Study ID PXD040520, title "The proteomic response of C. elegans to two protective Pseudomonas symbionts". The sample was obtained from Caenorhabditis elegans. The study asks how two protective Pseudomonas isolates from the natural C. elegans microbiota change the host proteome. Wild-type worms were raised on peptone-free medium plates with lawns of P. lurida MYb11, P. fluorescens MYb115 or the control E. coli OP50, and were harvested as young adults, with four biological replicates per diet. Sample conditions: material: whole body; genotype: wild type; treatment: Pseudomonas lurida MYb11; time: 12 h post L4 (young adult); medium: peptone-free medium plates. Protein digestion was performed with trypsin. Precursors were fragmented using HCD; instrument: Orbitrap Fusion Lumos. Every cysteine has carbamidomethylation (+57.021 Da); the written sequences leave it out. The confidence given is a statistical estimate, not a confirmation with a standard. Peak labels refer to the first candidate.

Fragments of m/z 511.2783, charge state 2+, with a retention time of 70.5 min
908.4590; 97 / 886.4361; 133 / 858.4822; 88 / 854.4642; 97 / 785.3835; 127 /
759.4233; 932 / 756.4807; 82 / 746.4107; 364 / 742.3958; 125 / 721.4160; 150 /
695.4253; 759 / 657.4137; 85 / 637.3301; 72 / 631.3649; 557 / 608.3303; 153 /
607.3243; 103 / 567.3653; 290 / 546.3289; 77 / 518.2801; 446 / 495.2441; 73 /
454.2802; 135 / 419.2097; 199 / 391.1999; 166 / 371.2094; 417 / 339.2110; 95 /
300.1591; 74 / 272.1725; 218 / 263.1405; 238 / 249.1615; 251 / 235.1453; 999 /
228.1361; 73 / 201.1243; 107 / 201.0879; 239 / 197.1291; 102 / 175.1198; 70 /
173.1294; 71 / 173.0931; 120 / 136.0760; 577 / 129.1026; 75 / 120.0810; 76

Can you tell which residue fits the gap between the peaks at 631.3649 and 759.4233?
The residue mass of glutamine (Q) is 128.0586, which matches the gap of 128.0584.

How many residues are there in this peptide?
A total of 8 residues.

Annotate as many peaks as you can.
175.1198 -> y1 | 272.1725 -> y2 | 419.2097 -> y3 | 518.2801 -> y4 | 631.3649 -> y5 | 759.4233 -> y6 | 263.1405 -> b2 | 391.1999 -> b3 | 454.2802 -> y4-CH4SO | 567.3653 -> y5-CH4SO | 695.4253 -> y6-CH4SO | 742.3958 -> y6-NH3 | 235.1453 -> a2 | 228.1361 -> internal-VQ | 136.0760 -> imm(Y)

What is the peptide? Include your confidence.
{"YVQIVM[Oxidation]PR": "99%"}

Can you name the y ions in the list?
y1, y2, y3, y4, y5 and y6.